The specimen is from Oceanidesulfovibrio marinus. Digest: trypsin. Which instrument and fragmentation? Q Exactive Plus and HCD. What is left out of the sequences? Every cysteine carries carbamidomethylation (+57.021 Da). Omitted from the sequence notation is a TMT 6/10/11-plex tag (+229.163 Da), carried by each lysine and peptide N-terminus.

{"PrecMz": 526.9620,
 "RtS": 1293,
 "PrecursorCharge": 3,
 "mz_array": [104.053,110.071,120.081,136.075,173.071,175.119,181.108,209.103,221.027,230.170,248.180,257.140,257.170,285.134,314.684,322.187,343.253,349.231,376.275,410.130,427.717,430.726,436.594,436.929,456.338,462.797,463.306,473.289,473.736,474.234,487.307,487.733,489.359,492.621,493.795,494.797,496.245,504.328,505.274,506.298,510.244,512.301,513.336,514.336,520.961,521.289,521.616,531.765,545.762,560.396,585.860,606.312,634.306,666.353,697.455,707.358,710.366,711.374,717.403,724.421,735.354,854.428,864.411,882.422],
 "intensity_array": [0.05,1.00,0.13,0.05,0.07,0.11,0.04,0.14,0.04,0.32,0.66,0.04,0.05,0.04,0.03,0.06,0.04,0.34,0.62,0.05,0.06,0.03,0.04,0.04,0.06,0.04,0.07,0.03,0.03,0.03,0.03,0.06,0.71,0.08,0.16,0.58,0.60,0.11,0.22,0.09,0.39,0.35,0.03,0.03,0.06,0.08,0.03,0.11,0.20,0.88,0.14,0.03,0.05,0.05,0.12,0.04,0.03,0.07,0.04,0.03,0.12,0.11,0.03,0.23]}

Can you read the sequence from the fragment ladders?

The neutral mass is 1577.864 Da for the 3+ precursor at m/z 526.9620.

The y-ion series, read from the C-terminus, with a start of 19.018 (water plus a proton):
y1 376.275: +357.257 = K(+229.16)
y2 489.359: +113.084 = L/I
y3 560.396: +71.037 = A
y4 697.455: +137.059 = H
Last y ion to MH+: 881.42 = residues left unassigned

b fragments, read from the N-terminus, starting with one proton (1.007):
b ion 634.306: +633.299 = residues left unassigned
b ion 735.354: +101.048 = T
b ion 882.422: +147.068 = F

That gives [633.299 Da]TFHALK; these steps do not settle the rest. Each L may be isoleucine.

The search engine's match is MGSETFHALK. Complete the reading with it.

633.299 Da is [TMT6plex]-MGSE, whose residues add up to 633.300.
The peptide's calculated mass is 1577.864 Da.

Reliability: 0.99
Explained peaks:
mz,ion
104.053,imm M
110.071,imm H
120.081,imm F
181.108,int(HA-CO)
209.103,int(HA)
230.170,whole tag
257.140,int(FH-CO)
285.134,int(FH)
322.187,int(HAL)
349.231,y4 2+
376.275,y1
473.289,y6 2+
489.359,y2
510.244,b7 2+
520.961,prec-H2O 3+
521.289,prec-NH3 3+
545.762,b8 2+
560.396,y3
606.312,a4
634.306,b4
697.455,y4
707.358,a5
735.354,b5
854.428,a6
864.411,b6-H2O
882.422,b6